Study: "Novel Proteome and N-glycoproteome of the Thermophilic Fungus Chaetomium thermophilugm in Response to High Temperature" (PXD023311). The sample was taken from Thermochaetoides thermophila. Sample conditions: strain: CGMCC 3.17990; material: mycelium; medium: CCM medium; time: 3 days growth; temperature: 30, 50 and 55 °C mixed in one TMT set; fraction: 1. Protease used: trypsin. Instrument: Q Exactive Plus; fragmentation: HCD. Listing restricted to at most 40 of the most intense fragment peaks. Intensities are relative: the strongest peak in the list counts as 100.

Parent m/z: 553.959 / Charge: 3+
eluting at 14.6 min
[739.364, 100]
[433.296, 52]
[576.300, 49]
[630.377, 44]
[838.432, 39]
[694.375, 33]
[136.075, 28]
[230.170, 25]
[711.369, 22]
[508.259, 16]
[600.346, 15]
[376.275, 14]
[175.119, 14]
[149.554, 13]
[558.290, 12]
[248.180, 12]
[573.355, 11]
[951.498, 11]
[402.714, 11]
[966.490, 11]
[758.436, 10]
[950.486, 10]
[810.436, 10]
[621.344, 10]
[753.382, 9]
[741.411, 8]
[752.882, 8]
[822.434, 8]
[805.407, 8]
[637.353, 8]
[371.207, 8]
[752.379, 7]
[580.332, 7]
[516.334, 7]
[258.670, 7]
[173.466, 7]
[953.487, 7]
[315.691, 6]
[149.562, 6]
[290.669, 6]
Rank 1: (+229.16)-MGGTYVQGGM(+15.99)GK(+229.16) (0.99)
Mods: a TMT 6/10/11-plex tag on the N-terminus, oxidation on M10 and a TMT 6/10/11-plex tag on K12 | Molecular formula: C65[13C]8H120N16[15N]2O21S2 | Calculated mass: 1658.8526 Da | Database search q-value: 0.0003 | Protein: L-arabinitol 4-dehydrogenase (CTHT_0073860, G0SHY8) | Species: Chaetomium thermophilum | Measured neutral mass: 1658.855 Da
Assignments:
b5: 739.364
y2: 433.296
b4: 576.300
y5-CH4SO: 630.377
b6: 838.432
y5: 694.375
imm(Y): 136.075
tag ion: 230.170
a5: 711.369
y1: 376.275
b4-H2O: 558.290
y4-CH4SO: 573.355
b7: 966.490
y6-CH4SO: 758.436
a6: 810.436
y6: 822.434
y6-NH3: 805.407
y4: 637.353
y3: 580.332
y3-CH4SO: 516.334
y3-CH4SO^2: 258.670
y3^2: 290.669